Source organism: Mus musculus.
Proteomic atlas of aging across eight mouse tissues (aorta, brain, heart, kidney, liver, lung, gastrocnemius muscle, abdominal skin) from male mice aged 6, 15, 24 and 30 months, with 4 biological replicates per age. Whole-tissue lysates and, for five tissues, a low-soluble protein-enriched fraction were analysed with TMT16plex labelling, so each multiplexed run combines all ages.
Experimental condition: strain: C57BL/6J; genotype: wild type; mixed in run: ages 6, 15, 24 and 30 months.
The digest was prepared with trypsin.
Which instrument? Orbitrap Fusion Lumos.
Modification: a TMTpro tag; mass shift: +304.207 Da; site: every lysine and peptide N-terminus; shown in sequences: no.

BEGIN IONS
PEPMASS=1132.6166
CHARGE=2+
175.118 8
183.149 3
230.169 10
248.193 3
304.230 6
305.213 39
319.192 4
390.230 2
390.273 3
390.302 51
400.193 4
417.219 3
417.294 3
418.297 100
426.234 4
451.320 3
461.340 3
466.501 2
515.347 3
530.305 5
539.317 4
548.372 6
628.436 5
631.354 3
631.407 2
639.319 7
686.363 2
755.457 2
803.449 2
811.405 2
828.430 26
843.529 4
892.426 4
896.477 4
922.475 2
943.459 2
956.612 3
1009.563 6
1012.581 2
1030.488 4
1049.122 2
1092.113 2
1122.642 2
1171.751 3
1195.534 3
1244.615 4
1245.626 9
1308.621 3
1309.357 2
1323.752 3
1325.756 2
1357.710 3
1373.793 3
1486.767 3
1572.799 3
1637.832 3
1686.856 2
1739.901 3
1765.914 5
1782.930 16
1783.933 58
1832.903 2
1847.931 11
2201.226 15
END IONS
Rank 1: IPLSQLLTSDNM[+15.9949]TINQR
Assignment confidence: near certain
Modified residues: oxidation on M12
Molecular formula: C90[13C]7H167N25[15N]2O32S
Monoisotopic mass: 2263.2167 Da
Mass error: +0.9 ppm
Matched intensity: 59%
Protein: Extended synaptotagmin-2 (Esyt2, Q3TZZ7)
Protein positions: 542-558
Species: Mus musculus
Ion assignments:
175.12,y1
417.22,y3
530.31,y4
631.35,y5
892.43,y7
1195.53,y10
1308.62,y11
418.30,b1
515.35,b2
628.44,b3
843.53,b5
956.61,b6
400.19,y3-NH3
828.43,y7-CH4SO
943.46,y8-CH4SO
1030.49,y9-CH4SO
1244.62,y11-CH4SO
1357.71,y12-CH4SO
1572.80,y14-CH4SO
1782.93,y16-CH4SO
390.30,a1
426.23,int PLSQ
539.32,int PLSQL
305.21,intact tag